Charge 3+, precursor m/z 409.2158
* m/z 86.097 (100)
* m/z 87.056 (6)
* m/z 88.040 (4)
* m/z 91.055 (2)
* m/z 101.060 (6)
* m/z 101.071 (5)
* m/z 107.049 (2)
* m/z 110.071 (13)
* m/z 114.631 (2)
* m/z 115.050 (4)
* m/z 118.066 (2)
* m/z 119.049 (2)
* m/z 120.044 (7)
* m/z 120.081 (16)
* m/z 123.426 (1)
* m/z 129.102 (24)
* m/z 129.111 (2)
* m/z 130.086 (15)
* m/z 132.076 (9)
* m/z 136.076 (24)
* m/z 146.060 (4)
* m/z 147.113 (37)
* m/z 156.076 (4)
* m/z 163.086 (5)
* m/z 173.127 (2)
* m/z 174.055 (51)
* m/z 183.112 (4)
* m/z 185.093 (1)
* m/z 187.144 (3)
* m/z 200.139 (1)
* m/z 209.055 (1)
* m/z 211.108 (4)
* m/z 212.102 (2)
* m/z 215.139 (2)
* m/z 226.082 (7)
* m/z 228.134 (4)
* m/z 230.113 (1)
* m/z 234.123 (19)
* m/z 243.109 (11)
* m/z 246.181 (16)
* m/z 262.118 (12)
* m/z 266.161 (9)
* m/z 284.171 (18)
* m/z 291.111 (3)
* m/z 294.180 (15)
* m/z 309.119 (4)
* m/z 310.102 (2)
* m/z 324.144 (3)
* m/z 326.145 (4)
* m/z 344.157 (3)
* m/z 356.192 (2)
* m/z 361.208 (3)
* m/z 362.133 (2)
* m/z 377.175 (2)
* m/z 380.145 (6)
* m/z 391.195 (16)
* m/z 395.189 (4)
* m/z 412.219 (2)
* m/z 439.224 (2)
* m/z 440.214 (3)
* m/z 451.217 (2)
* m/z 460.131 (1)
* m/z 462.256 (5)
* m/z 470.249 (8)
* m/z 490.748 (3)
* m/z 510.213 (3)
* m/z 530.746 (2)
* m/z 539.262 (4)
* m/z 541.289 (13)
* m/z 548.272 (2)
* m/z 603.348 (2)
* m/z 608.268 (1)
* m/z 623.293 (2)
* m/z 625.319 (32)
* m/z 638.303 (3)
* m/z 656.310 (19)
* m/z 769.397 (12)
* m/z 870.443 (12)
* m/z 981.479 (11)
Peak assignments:
L/I immonium	86.097
N immonium	87.056
D immonium	88.040
Q immonium	101.071
H immonium	110.071
y(1)-H2O	129.102
y(1)-NH3	130.086
y(1)	147.113
internal TL-CO	187.144
a(2)	200.139
b(2)-NH3	211.108
internal QT-H2O	212.102
internal TL	215.139
b(2)	228.134
internal QT	230.113
internal NQ	243.109
y(2)-H2O	266.161
y(2)	284.171
internal WH	324.144
internal NQT-H2O	326.145
internal NQT	344.157
b(3)	356.192
b(4)-H2O	439.224
b(4)-NH3	440.214
y(3)	470.249
y(8)-H2O^2	490.748
y(4)	541.289
y(5)-H2O	638.303
y(5)	656.310
y(6)	769.397
y(7)	870.443
y(8)-NH3	981.479
Sequences that fit:
  INQTLDAWHK (confident)
Modifications: none | Formula: C55H84N16O16 | Theoretical neutral mass: 1224.6251 Da | Mass error: +0.4 ppm | Cleavages seen: 8 of 9 | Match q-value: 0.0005 | Measured neutral mass: 1224.626 Da

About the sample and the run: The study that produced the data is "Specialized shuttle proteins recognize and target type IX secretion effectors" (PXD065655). The sample derives from Flavobacterium johnsoniae. The sample: strain: CJ1827 (streptomycin-resistant derivative of ATCC 17061); material: cell lysate; medium: Casitone Yeast Extract (CYE); extract: anti-GFP co-immunoprecipitation after DSSO cross-linking. The sample was digested using trypsin. Spectra were acquired on Q Exactive Plus. Peaks come from MaxQuant's processed lists, in which most multiply charged fragments are given as 1+.